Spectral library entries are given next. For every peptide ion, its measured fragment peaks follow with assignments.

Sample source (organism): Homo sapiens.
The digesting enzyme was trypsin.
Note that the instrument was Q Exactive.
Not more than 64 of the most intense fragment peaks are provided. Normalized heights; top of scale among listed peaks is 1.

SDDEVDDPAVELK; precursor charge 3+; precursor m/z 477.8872
picco 120.08: 0.15
picco 129.10: 0.10 y1-H2O+
picco 130.09: 0.06 y1-NH3+
picco 136.08: 0.10
picco 143.12: 0.02 int. AV-CO
picco 147.11: 0.10 y1+
picco 156.08: 0.01
picco 157.06: 0.05
picco 157.13: 0.02
picco 159.08: 0.02
picco 159.73: 0.01
picco 159.93: 0.01
picco 165.10: 0.02
picco 171.11: 0.02 int. AV
picco 178.05: 0.05
picco 183.11: 0.02
picco 185.06: 0.02 b2-H2O+
picco 191.05: 0.01
picco 197.13: 0.04
picco 199.18: 0.05
picco 201.12: 0.26 int. EV-CO
picco 203.07: 0.06 b2+
picco 204.13: 0.02
picco 210.03: 0.05
picco 214.12: 0.02
picco 221.09: 0.04
picco 229.12: 0.08 int. EV
picco 237.13: 0.02
picco 242.19: 0.02 y2-H2O+
picco 245.08: 0.16 int. DE
picco 246.18: 0.02
picco 249.16: 0.02
picco 255.15: 0.02
picco 260.20: 0.14 y2+
picco 261.13: 0.21
picco 268.17: 0.07 int. PAV
picco 272.17: 0.05
picco 278.11: 0.10
picco 296.20: 0.08
picco 298.14: 0.03
picco 300.16: 0.04 int. AVE
picco 318.09: 0.19 b3+
picco 324.16: 0.03
picco 326.14: 0.03
picco 328.70: 0.17 y6++
picco 356.20: 0.04
picco 360.10: 0.04 int. DDE
picco 360.19: 0.42
picco 363.71: 0.08
picco 371.23: 0.10 y3-H2O+
picco 386.17: 0.03
picco 389.24: 0.11 y3+
picco 397.21: 0.27 int. PAVE
picco 422.57: 0.05
picco 429.13: 0.05 b4-H2O+
picco 433.22: 0.14
picco 447.14: 0.31 b4+
picco 488.31: 0.32 y4+
picco 559.35: 0.52 y5+
picco 610.37: 0.12
picco 653.34: 0.33
picco 656.40: 1.00 y6+
picco 696.36: 0.34
picco 726.32: 0.74
Certainty: 99%

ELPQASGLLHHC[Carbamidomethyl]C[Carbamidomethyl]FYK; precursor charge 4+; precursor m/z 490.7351
picco 120.08: 0.04 Imm-F
picco 129.10: 0.03 y1-H2O+
picco 130.09: 0.03 y1-NH3+
picco 136.08: 0.04 Imm-Y
picco 141.07: 0.01 int. AS-H2O
picco 147.11: 0.04 y1+
picco 155.08: 0.01
picco 159.08: 0.01 int. AS
picco 173.13: 0.01
picco 175.12: 0.01
picco 178.05: 0.01
picco 185.16: 0.01
picco 197.13: 0.12
picco 198.12: 0.02
picco 210.02: 0.04
picco 215.14: 0.18 a2+
picco 226.12: 0.11 int. PQ
picco 231.17: 0.02
picco 233.13: 0.06
picco 243.13: 0.02 b2+
picco 247.11: 0.03
picco 251.15: 0.03 int. LH
picco 260.20: 0.02
picco 261.12: 0.14
picco 263.14: 0.11
picco 265.12: 0.01
picco 297.15: 0.03 int. PQA
picco 310.18: 0.06 y2+
picco 327.13: 0.01
picco 329.18: 0.02 int. ASGL
picco 360.19: 0.09
picco 411.86: 0.02
picco 430.20: 0.07 y14++++
picco 430.46: 0.05 y14++++ M+1
picco 441.21: 0.05 int. PQASG
picco 457.69: 0.14 y6++
picco 487.33: 0.02
picco 526.22: 0.42 y7++
picco 534.92: 0.06
picco 554.29: 0.09 int. PQASGL
picco 582.76: 0.25 y8++
picco 617.27: 0.16 y4+
picco 667.81: 0.27 y10++
picco 687.44: 0.15
picco 711.33: 0.33 y11++
picco 746.84: 0.47 y12++
picco 770.42: 0.17
picco 777.31: 0.43 y5+
picco 802.36: 0.33 y13-NH3++
picco 914.36: 1.00 y6+
picco 1051.43: 0.48 y7+
Certainty: 99%

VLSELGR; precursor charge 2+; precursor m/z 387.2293
picco 160.04: 0.01
picco 173.13: 0.03 int. LS-CO
picco 175.12: 0.04 y1+
picco 185.16: 0.09 a2+
picco 201.12: 0.01 int. LS
picco 213.16: 0.02 b2+
picco 217.08: 0.02 int. SE
picco 236.04: 0.03
picco 244.17: 0.02
picco 246.13: 0.02
picco 285.14: 0.02
picco 290.15: 0.02
picco 303.15: 0.01
picco 328.20: 0.01 y3-NH3+
picco 345.23: 0.08 y3+
picco 474.27: 0.03 y4+
picco 499.33: 0.03
picco 561.30: 1.00 y5+
picco 572.33: 0.15
picco 674.38: 0.33 y6+
Certainty: 99%